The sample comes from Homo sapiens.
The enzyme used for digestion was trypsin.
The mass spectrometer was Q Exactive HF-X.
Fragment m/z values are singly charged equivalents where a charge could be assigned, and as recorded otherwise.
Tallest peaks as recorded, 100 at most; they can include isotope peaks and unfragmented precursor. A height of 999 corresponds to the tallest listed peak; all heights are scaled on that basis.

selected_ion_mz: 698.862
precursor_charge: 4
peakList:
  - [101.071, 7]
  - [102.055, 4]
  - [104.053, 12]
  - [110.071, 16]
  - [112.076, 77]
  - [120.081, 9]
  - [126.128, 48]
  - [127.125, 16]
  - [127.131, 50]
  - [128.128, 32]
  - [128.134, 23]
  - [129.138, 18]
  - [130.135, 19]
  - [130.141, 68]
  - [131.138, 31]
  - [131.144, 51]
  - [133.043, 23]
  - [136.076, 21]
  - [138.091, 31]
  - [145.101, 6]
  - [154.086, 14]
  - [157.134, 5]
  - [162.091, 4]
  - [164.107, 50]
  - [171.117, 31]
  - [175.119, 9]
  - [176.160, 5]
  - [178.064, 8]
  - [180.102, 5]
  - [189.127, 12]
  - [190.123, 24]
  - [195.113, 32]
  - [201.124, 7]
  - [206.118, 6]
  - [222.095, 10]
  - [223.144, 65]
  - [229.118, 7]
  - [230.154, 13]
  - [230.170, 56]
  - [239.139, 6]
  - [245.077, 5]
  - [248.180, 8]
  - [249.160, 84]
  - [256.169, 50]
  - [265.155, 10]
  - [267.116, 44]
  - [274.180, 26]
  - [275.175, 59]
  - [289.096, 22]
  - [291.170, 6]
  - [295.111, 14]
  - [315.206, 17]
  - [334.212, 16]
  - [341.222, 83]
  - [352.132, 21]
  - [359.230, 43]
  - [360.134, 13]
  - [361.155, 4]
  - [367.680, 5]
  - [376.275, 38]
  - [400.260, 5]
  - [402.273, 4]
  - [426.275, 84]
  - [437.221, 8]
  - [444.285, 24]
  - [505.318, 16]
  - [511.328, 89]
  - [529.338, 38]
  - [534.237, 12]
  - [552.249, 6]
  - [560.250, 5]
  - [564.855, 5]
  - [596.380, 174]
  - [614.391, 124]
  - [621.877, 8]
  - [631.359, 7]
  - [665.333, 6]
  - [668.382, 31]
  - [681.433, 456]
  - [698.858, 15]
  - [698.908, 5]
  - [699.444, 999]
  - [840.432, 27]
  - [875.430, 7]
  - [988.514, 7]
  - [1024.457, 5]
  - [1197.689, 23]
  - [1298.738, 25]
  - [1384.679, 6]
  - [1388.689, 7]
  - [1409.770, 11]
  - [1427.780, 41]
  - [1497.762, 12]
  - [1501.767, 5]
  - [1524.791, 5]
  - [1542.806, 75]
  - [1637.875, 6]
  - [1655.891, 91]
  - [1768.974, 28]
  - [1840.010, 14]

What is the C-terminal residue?
That is lysine (K).

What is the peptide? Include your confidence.
MYGISLC[Carbamidomethyl]QAILDETK[TMT6plex]GDYEK[TMT6plex]
Estimated probability: 0.99

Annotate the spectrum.
  101.071 immonium Q
  102.055 immonium E
  104.053 immonium M
  126.128 reporter ion
  127.125 reporter ion
  127.131 reporter ion
  128.128 reporter ion
  128.134 reporter ion
  129.138 reporter ion
  130.135 reporter ion
  130.141 reporter ion
  131.138 reporter ion
  131.144 reporter ion
  133.043 immonium C(cam)
  136.076 immonium Y
  230.170 tag ion
  267.116 a(2)
  295.111 b(2)
  352.132 b(3)
  360.134 int. C[Carbamidomethyl]QA
  361.155 int. SLC[Carbamidomethyl]
  376.275 y(1)
  505.318 y(2)
  534.237 b(5)-H2O
  552.249 b(5)
  631.359 int. TK[TMT6plex]GD
  665.333 b(6)
  668.382 y(3)
  698.858 p++++
  840.432 y(5)
  1024.457 b(9)
  1197.689 y(6)
  1298.738 y(7)
  1409.770 y(8)-H2O
  1427.780 y(8)
  1524.791 y(9)-H2O
  1542.806 y(9)
  1637.875 y(10)-H2O
  1655.891 y(10)
  1768.974 y(11)
  1840.010 y(12)

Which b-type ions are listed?
b2, b3, b5, b6 and b9.

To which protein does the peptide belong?
Annexin A1 (ANXA1, P04083), residues 318 to 337.